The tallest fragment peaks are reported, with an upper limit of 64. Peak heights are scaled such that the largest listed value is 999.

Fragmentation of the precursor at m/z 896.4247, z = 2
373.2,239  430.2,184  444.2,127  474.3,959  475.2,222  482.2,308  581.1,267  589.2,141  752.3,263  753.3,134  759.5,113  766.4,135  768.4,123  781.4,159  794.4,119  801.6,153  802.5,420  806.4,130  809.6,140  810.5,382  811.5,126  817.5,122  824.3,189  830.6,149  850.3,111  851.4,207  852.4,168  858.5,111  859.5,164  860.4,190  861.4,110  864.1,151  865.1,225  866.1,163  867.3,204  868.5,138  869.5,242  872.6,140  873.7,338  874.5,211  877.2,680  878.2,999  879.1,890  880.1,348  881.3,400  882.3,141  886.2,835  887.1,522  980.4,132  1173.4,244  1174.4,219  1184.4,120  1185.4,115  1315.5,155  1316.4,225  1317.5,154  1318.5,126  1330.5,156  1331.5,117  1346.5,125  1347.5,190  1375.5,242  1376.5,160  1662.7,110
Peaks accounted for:
474.3  y_4
589.2  y_5 +D
752.3  y_6 +Y
881.3  y_7 +E
980.4  y_8 +V
817.5  y_14 2+
794.4  b_8-H2O
373.2  y_3 or b_4
475.2  y_4 13C
753.3  y_6 13C
882.3  y_7 13C
Best match: GTTINTSHVEYDTPTR
Chance of being right: 99%
Theoretical neutral mass: 1790.8435 Da
Precursor mass error: -4.8 ppm

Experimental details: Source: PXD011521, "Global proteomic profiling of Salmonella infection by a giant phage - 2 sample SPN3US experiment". The proteins underwent trypsin digestion. MS instrument: LTQ Orbitrap Velos. Fragment masses are of low resolution, good to about 0.5 m/z.